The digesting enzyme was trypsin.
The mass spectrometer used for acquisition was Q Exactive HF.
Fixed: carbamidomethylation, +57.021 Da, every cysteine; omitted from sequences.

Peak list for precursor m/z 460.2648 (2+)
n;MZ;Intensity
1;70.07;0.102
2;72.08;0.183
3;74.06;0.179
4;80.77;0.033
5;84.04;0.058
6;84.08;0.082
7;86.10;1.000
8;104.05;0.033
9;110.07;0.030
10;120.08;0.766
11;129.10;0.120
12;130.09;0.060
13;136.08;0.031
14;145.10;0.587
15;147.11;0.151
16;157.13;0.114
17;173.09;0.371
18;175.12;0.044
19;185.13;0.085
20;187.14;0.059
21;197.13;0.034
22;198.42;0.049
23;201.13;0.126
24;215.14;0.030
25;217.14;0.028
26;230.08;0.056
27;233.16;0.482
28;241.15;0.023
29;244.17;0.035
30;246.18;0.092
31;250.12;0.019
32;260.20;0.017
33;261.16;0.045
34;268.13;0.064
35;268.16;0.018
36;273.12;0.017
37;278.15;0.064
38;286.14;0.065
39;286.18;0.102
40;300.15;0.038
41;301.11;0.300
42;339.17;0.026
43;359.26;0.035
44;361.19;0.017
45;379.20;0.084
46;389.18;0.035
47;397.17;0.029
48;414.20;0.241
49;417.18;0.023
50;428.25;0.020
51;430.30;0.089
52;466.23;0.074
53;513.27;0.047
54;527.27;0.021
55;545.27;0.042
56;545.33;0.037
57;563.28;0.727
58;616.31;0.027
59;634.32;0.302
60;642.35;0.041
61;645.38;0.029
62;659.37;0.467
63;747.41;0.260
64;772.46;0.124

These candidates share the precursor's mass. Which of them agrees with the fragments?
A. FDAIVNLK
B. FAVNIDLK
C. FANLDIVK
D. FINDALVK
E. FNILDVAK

D fits best. The counts of b and y ions that match are 3 for A, 3 for B, 4 for C, 8 for D and 3 for E.

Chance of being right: 0.99
Peak annotations: Imm-L/I = 86.10; Imm-F = 120.08; a2 = 233.16; y6 = 659.37; internal NDA = 301.11; internal INDA = 414.20; Imm-V = 72.08; y1 = 147.11; y7 = 772.46; y1-H2O = 129.10; internal AL-CO = 157.13; y2 = 246.18; y4 = 430.30; internal AL = 185.13; Imm-K-NH3 = 84.08; y1-NH3 = 130.09; internal ND = 230.08; b2 = 261.16; y6-NH3 = 642.35; internal DAL = 300.15; y5 = 545.33; y3 = 359.26